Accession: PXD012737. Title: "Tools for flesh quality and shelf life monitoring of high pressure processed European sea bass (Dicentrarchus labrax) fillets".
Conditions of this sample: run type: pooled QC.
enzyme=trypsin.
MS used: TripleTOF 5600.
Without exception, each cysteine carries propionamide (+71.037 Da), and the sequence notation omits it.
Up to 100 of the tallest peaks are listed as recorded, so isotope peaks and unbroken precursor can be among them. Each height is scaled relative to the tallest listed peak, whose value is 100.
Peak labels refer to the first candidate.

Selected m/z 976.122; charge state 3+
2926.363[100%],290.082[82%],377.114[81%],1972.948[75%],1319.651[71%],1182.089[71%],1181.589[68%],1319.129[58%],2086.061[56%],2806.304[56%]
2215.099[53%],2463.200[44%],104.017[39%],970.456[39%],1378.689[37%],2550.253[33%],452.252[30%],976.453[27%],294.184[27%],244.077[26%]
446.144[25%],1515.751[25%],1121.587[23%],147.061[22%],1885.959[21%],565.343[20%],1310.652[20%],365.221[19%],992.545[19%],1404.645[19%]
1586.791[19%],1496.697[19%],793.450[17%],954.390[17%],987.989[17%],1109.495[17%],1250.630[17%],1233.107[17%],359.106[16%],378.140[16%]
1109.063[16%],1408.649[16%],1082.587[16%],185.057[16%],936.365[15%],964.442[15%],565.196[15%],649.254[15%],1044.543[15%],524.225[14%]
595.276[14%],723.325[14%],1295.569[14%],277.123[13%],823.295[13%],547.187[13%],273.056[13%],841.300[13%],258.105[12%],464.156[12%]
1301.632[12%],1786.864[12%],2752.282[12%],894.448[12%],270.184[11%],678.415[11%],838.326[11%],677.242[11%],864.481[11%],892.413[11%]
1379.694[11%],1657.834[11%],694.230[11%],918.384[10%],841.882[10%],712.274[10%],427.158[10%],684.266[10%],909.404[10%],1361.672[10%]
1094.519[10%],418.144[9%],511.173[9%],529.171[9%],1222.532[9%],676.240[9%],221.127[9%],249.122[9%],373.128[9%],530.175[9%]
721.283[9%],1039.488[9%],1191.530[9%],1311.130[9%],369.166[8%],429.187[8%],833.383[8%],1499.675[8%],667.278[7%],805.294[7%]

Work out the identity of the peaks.
147.06 a1; 221.13 internal TF-28; 249.12 internal TF; 290.08 b2; 294.18 y2; 359.11 b3-18; 365.22 y3; 377.11 b3; 446.14 b4-18; 452.25 y4; 547.19 b5-18; 565.20 b5; 565.34 y5; 678.42 y6; 684.27 a6; 712.27 b6; 793.45 y7; 823.30 b7-18; 841.30 b7; 864.48 y8; 954.39 b8; 970.46 precursor-17(3+); 992.55 y9; 1121.59 y10; 1181.59 y21(2+); 1182.09 y21(2+) iso1; 1250.63 y11; 1310.65 y24-17(2+); 1319.13 y24(2+); 1361.67 y12-17; 1378.69 y12; 1379.69 y12 iso1; 1515.75 y13; 1586.79 y14; 1657.83 y15; 1786.86 y16; 1885.96 y17; 1972.95 y18; 2086.06 y19; 2215.10 y20; 2463.20 y22; 2550.25 y23; 2752.28 y25; 2926.36 precursor

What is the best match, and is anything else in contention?
CDSSTFEISVEAAHQEEQADILSAFK (0.99)

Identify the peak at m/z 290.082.
m/z 290.082 is b2: the first 2 residues (CD), charge 1+.

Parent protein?
Myosin-binding protein C, fast-type (MYBPC2, E6ZH00), residues 130 to 155 (other genes whose proteins hold it: 1).